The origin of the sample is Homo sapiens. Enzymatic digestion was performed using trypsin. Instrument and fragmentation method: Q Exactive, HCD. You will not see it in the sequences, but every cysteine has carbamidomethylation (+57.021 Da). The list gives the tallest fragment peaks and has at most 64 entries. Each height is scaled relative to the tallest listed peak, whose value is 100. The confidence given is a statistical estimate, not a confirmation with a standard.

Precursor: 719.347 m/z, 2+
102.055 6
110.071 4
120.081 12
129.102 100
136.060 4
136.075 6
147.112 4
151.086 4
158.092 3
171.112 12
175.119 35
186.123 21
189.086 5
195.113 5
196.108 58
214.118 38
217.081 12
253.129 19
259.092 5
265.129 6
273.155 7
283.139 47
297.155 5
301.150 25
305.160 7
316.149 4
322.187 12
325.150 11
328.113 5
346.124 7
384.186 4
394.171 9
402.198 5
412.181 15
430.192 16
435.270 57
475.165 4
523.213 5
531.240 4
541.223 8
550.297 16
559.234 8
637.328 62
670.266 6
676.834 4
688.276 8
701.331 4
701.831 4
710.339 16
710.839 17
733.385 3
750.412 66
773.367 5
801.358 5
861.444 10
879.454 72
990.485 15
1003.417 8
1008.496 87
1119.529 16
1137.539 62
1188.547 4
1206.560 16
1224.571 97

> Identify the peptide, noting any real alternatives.
1. [+27.9949]-GKSEEELSDLFR, very likely, 85%

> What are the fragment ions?
102.055 immonium E, 120.081 immonium F, 158.092 y1-NH3, 175.119 y1, 186.123 a2, 189.086 internal SE-CO, 196.108 b2-H2O, 214.118 b2, 217.081 internal SE, 259.092 internal EE, 273.155 a3, 283.139 b3-H2O, 301.150 b3, 305.160 y2-NH3, 316.149 internal LSD, 322.187 y2, 328.113 internal SEE-H2O, 346.124 internal SEE, 402.198 a4, 412.181 b4-H2O, 430.192 b4, 435.270 y3, 475.165 internal SEEE, 531.240 a5, 541.223 b5-H2O, 550.297 y4, 559.234 b5, 637.328 y5, 670.266 b6-H2O, 676.834 y11 2+, 688.276 b6, 710.339 parent-H2O 2+, 710.839 parent-H2O 2+ M+1, 733.385 y6-NH3, 750.412 y6, 773.367 a7, 801.358 b7, 861.444 y7-H2O, 879.454 y7, 990.485 y8-H2O, 1003.417 b9, 1008.496 y8, 1119.529 y9-H2O, 1137.539 y9, 1206.560 y10-H2O, 1224.571 y10